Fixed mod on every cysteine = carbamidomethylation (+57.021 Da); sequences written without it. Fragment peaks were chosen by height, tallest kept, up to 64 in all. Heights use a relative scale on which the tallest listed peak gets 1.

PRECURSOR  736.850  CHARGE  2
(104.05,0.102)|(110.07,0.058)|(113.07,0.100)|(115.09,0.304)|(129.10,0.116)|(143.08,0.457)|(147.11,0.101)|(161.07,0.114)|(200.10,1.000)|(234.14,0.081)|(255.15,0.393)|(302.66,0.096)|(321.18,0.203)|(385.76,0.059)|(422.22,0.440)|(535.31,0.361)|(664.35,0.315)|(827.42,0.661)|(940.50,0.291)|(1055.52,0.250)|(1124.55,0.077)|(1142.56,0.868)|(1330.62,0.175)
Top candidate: AAGMSDLYEITSSK (99%)
Modifications: none | Calculated mass: 1471.6865 Da | Cleavages seen: 12 of 13 | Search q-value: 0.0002 | Residues whose order the peaks leave open: none
Ion assignments: y1+ (147.11), y2+ (234.14), y3+ (321.18), y4+ (422.22), y5+ (535.31), y6+ (664.35), y7+ (827.42), y8+ (940.50), y9+ (1055.52), y10+ (1142.56), y12+ (1330.62), b2+ (143.08), b3+ (200.10), y1-H2O+ (129.10), y10-H2O+ (1124.55), a2+ (115.09), immonium M (104.05)

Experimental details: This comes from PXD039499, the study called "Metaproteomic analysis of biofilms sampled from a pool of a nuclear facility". Sample conditions: organism: biofilm bacterial community (Sphingomonas, Caulobacter, Acidovorax); material: biofilm scraped from pool wall; setting: storage pool for radioactive materials in a nuclear facility. Protease: trypsin. The mass spectrometer was Q Exactive HF.